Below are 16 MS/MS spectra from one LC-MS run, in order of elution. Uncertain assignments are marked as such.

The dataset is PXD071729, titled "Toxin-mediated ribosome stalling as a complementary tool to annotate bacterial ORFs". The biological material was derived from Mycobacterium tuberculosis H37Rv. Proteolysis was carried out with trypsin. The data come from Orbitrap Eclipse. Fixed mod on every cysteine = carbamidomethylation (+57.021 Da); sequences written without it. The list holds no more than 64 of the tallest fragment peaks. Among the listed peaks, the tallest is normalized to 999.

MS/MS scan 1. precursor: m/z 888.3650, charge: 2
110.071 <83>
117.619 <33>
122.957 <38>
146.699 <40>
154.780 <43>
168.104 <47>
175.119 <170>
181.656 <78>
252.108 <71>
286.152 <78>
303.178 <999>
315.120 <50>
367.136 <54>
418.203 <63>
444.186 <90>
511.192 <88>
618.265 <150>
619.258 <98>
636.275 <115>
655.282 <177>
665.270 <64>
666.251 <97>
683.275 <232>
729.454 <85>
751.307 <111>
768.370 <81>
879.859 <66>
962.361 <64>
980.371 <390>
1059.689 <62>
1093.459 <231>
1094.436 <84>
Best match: ATSGDNHLGGDDW[+31.9898]DQR (prob. 40%)
Matched peaks: y1 175.12; y2 303.18; y3 418.20; y4 636.28; y5 751.31; y8 980.37; y9 1093.46; b7 683.28; y2-NH3 286.15; y4-H2O 618.27; y8-H2O 962.36; b7-H2O 665.27; b7-NH3 666.25; a7 655.28; p-NH3++ 879.86; int(NH) 252.11; int(DNH) 367.14; imm. H 110.07

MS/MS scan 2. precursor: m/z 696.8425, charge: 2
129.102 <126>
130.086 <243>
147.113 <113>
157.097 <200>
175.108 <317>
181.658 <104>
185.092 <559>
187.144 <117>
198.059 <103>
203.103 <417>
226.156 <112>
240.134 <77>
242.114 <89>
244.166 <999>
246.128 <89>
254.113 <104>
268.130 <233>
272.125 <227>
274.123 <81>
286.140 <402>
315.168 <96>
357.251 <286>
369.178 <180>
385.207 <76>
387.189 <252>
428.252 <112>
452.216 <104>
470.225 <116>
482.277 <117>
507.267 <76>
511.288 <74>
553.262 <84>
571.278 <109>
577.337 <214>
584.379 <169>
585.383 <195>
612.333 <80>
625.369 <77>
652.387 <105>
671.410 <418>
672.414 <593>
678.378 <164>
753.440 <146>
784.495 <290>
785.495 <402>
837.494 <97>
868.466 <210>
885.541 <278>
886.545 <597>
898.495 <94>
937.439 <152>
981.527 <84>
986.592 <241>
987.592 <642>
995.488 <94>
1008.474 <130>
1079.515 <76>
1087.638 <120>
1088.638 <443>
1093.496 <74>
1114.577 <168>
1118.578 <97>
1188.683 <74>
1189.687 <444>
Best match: IAEAASDIDAAW[+3.9949]R (prob. 35%)
Matched peaks: y4 507.27; y8 937.44; y9 1008.47; y10 1079.52; b4 385.21

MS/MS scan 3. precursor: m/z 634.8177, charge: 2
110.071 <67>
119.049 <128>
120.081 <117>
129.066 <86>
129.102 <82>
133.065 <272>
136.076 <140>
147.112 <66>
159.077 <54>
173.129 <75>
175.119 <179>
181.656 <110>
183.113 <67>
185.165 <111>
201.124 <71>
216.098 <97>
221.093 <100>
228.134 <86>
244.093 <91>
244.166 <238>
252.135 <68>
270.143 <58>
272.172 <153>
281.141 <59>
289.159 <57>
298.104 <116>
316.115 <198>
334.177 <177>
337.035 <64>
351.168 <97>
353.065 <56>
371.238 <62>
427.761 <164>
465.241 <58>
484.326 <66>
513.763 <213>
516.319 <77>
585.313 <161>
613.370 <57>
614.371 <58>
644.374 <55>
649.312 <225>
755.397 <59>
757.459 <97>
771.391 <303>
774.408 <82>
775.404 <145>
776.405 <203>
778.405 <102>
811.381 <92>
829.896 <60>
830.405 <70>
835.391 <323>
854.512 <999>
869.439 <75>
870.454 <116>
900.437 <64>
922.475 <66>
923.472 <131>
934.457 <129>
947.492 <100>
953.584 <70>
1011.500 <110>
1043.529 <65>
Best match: YGIVWGAM[+15.9949]GAAR picked at isotope +1 (prob. 85%)
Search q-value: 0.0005; From protein: Acyl-CoA dehydrogenase FadE7 (fadE7, P95208); Location: 255-266
Matched peaks: y1 175.12; y7 649.31; y8 835.39; y9 934.46; b2 221.09; b3 334.18; y7-CH4SO 585.31; y8-CH4SO 771.39; y9-CH4SO 870.45; imm. Y 136.08

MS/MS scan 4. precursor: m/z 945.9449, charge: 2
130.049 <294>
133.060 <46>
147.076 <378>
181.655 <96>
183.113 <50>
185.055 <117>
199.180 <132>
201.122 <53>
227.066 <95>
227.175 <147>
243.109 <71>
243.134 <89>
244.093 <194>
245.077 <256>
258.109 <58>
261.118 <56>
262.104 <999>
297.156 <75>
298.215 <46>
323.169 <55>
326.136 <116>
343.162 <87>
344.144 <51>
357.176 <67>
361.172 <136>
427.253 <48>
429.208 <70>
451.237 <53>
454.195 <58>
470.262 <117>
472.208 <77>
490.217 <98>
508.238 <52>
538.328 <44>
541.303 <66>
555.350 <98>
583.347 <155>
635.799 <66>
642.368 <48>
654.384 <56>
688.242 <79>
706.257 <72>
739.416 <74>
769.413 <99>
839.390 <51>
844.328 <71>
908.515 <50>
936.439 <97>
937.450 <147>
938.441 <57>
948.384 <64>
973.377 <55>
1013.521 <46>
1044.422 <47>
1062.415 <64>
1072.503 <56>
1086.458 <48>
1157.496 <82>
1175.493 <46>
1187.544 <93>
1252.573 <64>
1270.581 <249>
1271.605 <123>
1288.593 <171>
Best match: LIAEGVADSTDDTIEVDQ (prob. 99%)
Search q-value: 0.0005; From protein: Probable PhiRv1 phage protein (Rv1580c, O06610); Location: 73-90
Matched peaks: y1 147.08; y2 262.10; y3 361.17; y4 490.22; b2 227.18; b3 298.22; b4 427.25; b6 583.35; b7 654.38; b8 769.41; b12 1187.54; b13 1288.59; y1-NH3 130.05; y2-H2O 244.09; y2-NH3 245.08; y3-H2O 343.16; y3-NH3 344.14; y4-H2O 472.21; b13-H2O 1270.58; a2 199.18; a6 555.35; int(IE) 243.13; int(AEG) 258.11; int(AEGV) 357.18

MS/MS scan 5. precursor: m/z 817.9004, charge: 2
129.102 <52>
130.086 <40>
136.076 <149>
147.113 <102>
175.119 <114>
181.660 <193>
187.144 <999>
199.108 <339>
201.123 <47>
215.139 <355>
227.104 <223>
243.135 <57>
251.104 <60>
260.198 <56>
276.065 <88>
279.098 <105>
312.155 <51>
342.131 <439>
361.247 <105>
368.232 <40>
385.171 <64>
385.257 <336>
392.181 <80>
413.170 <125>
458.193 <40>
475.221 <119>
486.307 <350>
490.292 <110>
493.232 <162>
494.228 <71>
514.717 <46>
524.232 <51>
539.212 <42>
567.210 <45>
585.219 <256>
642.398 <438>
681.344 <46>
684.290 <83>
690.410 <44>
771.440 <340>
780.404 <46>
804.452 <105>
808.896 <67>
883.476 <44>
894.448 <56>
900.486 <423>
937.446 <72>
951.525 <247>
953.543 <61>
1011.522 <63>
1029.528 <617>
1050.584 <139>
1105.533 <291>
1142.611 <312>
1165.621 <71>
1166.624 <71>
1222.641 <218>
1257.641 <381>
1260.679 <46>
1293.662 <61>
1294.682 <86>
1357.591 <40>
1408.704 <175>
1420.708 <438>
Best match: PEDAGDVFNTVETIK (prob. 99%)
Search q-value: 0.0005; From protein: Probable fatty oxidation protein FadB (fadB, O53872); Location: 78-92
Matched peaks: y1 147.11; y2 260.20; y3 361.25; y4 490.29; y6 690.41; y7 804.45; y8 951.53; y9 1050.58; y10 1165.62; y11 1222.64; y12 1293.66; y13 1408.70; b2 227.10; b3 342.13; b4 413.17; b6 585.22; b7 684.29; y1-H2O 129.10; y1-NH3 130.09; b6-H2O 567.21; b13-H2O 1357.59; a2 199.11; p-H2O++ 808.90; y10 iso1 1166.62

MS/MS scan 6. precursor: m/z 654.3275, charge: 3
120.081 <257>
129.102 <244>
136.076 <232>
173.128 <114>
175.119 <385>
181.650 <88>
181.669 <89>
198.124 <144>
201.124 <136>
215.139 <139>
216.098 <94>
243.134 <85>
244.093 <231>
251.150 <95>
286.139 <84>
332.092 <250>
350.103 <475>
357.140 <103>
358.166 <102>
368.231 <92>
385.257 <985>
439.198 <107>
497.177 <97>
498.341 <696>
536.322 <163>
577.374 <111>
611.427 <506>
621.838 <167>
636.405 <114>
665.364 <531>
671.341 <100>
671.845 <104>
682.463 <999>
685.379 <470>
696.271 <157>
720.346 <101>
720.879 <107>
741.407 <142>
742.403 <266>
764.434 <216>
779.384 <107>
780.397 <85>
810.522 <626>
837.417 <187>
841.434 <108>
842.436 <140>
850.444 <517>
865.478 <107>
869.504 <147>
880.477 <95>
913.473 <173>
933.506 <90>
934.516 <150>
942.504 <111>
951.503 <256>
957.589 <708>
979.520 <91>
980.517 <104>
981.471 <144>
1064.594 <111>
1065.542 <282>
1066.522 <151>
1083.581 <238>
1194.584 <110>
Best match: GVEVAHDAAMNTVETFIR picked at isotope +1 (prob. 90%)
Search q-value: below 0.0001; From protein: Phenyloxazoline synthase MbtB (mbtB, P9WQ63); Location: 707-724
Matched peaks: y1 175.12; y4 536.32; y5 665.36; y6 764.43; y7 865.48; y8 979.52; b3 286.14; y14-H2O++ 779.38; a2 129.10; imm. F 120.08; y8 iso1 980.52

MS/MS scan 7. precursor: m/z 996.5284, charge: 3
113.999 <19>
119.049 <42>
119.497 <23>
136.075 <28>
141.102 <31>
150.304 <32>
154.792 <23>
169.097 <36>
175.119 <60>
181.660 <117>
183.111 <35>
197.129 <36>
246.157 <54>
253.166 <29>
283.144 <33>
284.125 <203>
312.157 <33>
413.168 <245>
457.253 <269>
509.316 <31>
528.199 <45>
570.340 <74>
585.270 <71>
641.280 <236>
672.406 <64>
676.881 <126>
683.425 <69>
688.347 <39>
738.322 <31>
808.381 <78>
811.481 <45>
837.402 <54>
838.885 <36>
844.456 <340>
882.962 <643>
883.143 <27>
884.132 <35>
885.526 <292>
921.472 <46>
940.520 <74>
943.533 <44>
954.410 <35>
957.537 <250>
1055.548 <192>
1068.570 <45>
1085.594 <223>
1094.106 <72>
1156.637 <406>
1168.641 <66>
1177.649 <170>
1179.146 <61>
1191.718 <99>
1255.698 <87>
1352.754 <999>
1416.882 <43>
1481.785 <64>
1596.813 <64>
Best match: LSESDTPAGMLDPGQAPKPGVVGVLQGPLR picked at isotope +1 (prob. 60%)
Matched peaks: y1 175.12; y5 570.34; y6 683.43; y12 1191.72; y14 1416.88; y18++ 885.53; y24++ 1177.65; y24-H2O++ 1168.64; b2-H2O 183.11; b3-H2O 312.16

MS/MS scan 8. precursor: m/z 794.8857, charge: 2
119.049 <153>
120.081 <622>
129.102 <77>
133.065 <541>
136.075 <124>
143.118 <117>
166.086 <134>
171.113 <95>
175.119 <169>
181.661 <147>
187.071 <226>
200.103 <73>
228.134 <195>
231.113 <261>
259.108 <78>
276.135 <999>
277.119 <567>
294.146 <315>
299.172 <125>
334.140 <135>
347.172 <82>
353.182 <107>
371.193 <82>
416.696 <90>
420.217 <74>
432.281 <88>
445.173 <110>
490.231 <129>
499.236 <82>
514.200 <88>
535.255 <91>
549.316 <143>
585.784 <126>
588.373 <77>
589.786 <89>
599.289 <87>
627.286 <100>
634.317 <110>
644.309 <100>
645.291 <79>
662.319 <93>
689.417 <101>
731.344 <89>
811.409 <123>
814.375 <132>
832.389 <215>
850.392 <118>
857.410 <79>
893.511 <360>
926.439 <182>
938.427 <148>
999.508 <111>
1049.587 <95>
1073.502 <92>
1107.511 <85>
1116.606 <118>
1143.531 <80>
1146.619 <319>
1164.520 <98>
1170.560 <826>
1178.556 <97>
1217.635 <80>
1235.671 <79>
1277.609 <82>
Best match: QFGESISTFQAVQF (prob. 90%)
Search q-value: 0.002; From protein: Probable acyl-CoA dehydrogenase FadE25 (fadE25, P9WQG1); Location: 279-292
Matched peaks: y1 166.09; y2 294.15; b2 276.14; b6 662.32; b8 850.39; y2-NH3 277.12; b2-NH3 259.11; b4-NH3 445.17; b6-H2O 644.31; b6-NH3 645.29; b7-H2O 731.34; b8-H2O 832.39; b10-H2O 1107.51; b11-H2O 1178.56; b12-H2O 1277.61; a6 634.32; int(QAV) 299.17; int(FGE) 334.14; int(FQA) 347.17; imm. F 120.08

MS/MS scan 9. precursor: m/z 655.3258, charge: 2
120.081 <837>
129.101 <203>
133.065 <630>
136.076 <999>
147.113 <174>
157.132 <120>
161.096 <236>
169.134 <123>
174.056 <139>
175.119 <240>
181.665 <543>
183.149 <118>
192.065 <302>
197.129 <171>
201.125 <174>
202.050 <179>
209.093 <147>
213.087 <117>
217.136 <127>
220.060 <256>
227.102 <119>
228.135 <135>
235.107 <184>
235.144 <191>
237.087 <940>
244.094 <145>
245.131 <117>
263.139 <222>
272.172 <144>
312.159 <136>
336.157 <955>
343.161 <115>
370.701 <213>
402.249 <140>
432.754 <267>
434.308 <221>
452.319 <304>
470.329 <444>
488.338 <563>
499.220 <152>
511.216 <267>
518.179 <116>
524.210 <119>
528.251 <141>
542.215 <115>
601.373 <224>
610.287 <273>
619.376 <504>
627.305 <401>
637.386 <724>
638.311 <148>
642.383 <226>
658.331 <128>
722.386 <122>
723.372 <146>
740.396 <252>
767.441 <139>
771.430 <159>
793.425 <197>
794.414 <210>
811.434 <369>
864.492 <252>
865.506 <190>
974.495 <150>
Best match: QGVGGEVLAYVW[+31.9898] (prob. 90%)
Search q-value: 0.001; From protein: Small ribosomal subunit protein uS8 (rpsH, P9WH27); Location: 121-132
Matched peaks: y1 237.09; y2 336.16; y3 499.22; b8 740.40; b9 811.43; b10 974.50; b6-NH3 511.22; b7-NH3 610.29; b8-H2O 722.39; b8-NH3 723.37; b9-H2O 793.43; b9-NH3 794.41; int(GGE) 244.09; int(VGGE) 343.16; imm. Y 136.08

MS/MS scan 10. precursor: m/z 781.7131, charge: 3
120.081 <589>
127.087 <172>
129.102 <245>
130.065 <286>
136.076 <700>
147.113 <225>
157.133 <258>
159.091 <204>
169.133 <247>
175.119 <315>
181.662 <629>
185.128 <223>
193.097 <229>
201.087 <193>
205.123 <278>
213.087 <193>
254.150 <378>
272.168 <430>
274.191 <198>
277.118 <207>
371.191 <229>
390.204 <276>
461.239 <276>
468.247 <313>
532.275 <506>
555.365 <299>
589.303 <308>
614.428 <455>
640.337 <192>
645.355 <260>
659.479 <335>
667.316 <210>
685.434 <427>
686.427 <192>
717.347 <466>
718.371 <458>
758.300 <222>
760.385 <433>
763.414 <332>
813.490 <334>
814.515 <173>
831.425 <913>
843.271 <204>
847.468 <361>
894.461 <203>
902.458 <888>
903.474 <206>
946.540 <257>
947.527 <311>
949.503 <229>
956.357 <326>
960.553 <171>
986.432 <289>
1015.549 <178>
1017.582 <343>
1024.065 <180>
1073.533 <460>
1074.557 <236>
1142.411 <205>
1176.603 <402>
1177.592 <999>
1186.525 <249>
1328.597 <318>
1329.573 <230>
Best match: AAPDLTDDLTDAELAADLAADAGK (prob. 90%)
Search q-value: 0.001; From protein: 3'-phosphoadenosine 5'-phosphate phosphatase (cysQ, P9WKJ1); Location: 5-28
Matched peaks: y1 147.11; y4 390.20; y5 461.24; y6 532.28; y7 645.36; y8 760.39; y9 831.43; y10 902.46; y11 1015.55; b5 468.25; b13 1328.60; y1-H2O 129.10

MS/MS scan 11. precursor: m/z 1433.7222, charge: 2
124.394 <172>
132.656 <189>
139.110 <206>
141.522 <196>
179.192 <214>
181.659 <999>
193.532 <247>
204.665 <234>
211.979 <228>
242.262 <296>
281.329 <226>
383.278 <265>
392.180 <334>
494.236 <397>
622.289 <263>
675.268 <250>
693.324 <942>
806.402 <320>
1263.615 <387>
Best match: YLDTEAIAVVQGDGAVSQELIAQGFDR picked at isotope +1 (prob. 60%)
Matched peaks: y4 494.24; y5 622.29; y6 693.32; y11 1263.62; b3 392.18; b7 806.40

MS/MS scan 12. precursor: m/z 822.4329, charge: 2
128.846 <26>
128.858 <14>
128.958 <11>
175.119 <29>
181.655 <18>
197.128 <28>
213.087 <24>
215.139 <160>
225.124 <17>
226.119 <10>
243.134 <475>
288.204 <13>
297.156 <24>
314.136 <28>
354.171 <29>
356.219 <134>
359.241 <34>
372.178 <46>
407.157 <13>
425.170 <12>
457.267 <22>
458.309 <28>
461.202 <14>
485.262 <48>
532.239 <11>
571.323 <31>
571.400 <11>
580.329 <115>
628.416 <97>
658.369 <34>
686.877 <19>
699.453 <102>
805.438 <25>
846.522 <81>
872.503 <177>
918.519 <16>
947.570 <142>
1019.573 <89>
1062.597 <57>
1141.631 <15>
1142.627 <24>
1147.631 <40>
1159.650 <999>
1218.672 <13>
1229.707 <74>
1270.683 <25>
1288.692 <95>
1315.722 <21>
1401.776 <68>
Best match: N[+0.9840]GVGPAQFPAMLTALR (prob. 85%)
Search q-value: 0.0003; From protein: Alanine racemase (alr, P9WQA9); Location: 141-156
Matched peaks: y1 175.12; y2 288.20; y3 359.24; y8 872.50; y9 1019.57; y10 1147.63; y11 1218.67; y12 1315.72; y12++ 658.37; y13++ 686.88

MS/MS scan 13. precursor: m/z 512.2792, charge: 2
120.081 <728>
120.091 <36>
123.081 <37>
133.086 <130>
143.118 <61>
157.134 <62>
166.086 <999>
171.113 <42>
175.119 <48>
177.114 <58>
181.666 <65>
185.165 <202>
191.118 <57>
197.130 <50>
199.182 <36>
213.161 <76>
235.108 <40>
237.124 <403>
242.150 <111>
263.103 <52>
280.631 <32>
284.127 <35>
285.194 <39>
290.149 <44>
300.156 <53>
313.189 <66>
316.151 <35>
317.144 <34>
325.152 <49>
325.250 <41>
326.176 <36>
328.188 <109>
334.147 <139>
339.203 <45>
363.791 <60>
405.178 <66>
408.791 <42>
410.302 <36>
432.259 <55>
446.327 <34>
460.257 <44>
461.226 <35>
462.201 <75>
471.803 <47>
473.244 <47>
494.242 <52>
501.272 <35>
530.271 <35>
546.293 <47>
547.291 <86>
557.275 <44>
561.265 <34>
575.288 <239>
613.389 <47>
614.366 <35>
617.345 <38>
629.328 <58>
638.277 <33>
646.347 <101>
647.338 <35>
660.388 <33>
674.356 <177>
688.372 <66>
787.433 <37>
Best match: LVDFAAGLAF (prob. 99%)
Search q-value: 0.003; From protein: Cell division protein SepF (sepF, P9WGJ5); Location: 169-178
Matched peaks: y1 166.09; y2 237.12; b2 213.16; b3 328.19; b5 546.29; b7 674.36; b8 787.43; a2 185.17; int(GL-CO) 143.12; int(GL) 171.11; int(DF-CO) 235.11; int(AGL) 242.15; int(DF) 263.10; int(FAA) 290.15; int(AAGL) 313.19; int(DFAA) 405.18; imm. F 120.08

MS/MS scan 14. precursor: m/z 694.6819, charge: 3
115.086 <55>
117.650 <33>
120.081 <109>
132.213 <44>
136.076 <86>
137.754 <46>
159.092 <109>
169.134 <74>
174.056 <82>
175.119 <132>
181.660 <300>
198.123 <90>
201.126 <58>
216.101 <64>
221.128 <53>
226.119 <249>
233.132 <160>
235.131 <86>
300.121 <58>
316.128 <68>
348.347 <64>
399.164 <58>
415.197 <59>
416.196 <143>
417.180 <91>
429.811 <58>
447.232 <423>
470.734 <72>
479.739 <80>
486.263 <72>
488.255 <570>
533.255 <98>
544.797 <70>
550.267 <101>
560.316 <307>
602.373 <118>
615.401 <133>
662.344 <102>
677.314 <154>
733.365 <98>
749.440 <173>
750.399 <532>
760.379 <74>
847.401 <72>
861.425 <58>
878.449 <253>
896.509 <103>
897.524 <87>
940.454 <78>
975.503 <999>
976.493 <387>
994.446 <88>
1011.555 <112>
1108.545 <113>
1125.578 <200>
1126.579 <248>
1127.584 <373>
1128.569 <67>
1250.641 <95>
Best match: WETFLTSELPQW[+3.9949]LSANR (prob. 90%)
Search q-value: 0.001; From protein: Diacylglycerol acyltransferase/mycolyltransferase Ag85B (fbpB, P9WQP1); Location: 137-153
Matched peaks: y1 175.12; y4 447.23; y5 560.32; y7 878.45; y8 975.50; y8++ 488.26; y9++ 544.80; b2 316.13; b3 417.18; b8 994.45; y6-NH3 733.37; y7-NH3 861.43; y8-NH3++ 479.74; b3-H2O 399.16; b7-H2O 847.40; int(PQ-CO) 198.12; int(LS) 201.13; int(PQ) 226.12; int(PQW[+3.9949]) 416.20; imm. F 120.08; imm. W 159.09

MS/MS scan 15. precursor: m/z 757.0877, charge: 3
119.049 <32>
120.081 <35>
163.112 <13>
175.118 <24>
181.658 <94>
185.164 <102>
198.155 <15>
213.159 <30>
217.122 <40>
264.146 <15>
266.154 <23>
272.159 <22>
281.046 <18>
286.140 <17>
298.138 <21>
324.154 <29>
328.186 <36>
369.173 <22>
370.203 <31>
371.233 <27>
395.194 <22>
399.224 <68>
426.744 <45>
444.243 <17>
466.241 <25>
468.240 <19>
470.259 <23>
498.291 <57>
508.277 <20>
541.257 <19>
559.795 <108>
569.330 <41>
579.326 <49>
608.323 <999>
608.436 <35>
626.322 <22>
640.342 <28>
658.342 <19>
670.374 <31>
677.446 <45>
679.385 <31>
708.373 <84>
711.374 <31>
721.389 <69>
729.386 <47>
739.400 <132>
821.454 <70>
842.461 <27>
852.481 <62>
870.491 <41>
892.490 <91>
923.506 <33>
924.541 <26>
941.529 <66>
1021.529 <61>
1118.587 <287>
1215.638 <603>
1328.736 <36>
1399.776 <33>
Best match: VIDAVATSLALPPEALELTW[+3.9949]R (prob. 85%)
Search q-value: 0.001; From protein: Methyl-branched alkylpyrone synthesis polyketide synthase-like Pks11 (pks11, P9WPF3); Location: 283-303
Matched peaks: y1 175.12; y3 466.24; y4 579.33; y5 708.37; y6 821.45; y7 892.49; y8 1021.53; y9 1118.59; y9++ 559.80; y10 1215.64; y10++ 608.32; y11 1328.74; y12 1399.78; b2 213.16; b3 328.19; b4 399.22; b5 498.29; b6 569.33; b7 670.37; b9 870.49; b10 941.53; y15-NH3++ 842.46; b8-H2O 739.40; b9-H2O 852.48; b10-H2O 923.51; a2 185.16; int(VAT) 272.16; int(DAV) 286.14; int(PEA) 298.14; int(PPE) 324.15; int(PPEA) 395.19; int(PPEAL) 508.28

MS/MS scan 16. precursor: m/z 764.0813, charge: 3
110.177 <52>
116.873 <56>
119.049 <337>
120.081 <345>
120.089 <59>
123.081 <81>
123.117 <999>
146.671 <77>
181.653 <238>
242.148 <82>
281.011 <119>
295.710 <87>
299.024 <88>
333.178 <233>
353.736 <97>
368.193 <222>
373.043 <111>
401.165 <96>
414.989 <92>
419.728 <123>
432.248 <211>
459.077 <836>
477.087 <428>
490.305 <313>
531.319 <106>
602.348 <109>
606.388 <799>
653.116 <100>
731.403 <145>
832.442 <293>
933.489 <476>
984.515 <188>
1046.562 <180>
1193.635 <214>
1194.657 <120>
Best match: SALQNAASIAGLFLTTEAVVADK (prob. 90%)
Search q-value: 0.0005; From protein: Chaperonin GroEL 2 (groEL2, P9WPE7); Location: 499-521
Matched peaks: y3 333.18; y4 432.25; y5 531.32; y6 602.35; y7 731.40; y8 832.44; y9 933.49; y10 1046.56; y11 1193.64; b11 984.52; int(IAG) 242.15; imm. F 120.08